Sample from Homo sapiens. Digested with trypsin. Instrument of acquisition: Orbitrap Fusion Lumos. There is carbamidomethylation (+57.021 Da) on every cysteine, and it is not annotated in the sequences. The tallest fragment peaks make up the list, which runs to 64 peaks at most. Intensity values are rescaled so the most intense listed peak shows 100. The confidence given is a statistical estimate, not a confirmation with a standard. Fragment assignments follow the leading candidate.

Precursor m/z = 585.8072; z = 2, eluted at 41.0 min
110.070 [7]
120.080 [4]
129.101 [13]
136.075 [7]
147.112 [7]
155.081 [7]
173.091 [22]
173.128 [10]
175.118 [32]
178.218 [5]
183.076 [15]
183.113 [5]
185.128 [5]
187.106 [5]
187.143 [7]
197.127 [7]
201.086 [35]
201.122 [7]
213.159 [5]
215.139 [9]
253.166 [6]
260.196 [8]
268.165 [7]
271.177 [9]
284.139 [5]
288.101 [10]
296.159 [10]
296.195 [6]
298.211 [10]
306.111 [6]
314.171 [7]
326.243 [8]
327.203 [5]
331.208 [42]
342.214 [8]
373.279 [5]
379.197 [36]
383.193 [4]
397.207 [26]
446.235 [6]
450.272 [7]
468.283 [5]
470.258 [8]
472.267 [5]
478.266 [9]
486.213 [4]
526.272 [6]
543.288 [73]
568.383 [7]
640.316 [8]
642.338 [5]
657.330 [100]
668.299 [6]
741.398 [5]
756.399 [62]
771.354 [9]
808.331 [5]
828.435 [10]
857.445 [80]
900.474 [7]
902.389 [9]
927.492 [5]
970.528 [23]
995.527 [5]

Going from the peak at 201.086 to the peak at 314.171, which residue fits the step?
Delta = 113.085; match: leucine or isoleucine (L/I) (residue mass 113.084).

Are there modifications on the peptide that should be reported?
No, nothing to report.

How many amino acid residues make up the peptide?
It contains 11 residues.

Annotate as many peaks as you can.
175.118 [y1+] | 331.208 [y3+] | 446.235 [y4+] | 543.288 [y5+] | 657.330 [y6+] | 756.399 [y7+] | 857.445 [y8+] | 970.528 [y9+] | 201.086 [b2+] | 314.171 [b3+] | 183.076 [b2-H2O+] | 296.159 [b3-H2O+] | 397.207 [b4-H2O+] | 173.091 [a2+] | 173.128 [TV-CO internal] | 183.113 [TV-H2O internal] | 185.128 [AL internal] | 187.143 [LT-CO internal] | 197.127 [LT-H2O internal] | 201.122 [TV internal] | 215.139 [LT internal]

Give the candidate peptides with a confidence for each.
- EALTVNPDGVR (prob. 99%)

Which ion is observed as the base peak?
m/z 657.330 corresponds to y6+, i.e. the last 6 residues (NPDGVR), charge 1+.

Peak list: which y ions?
y1, y3, y4, y5, y6, y7, y8 and y9.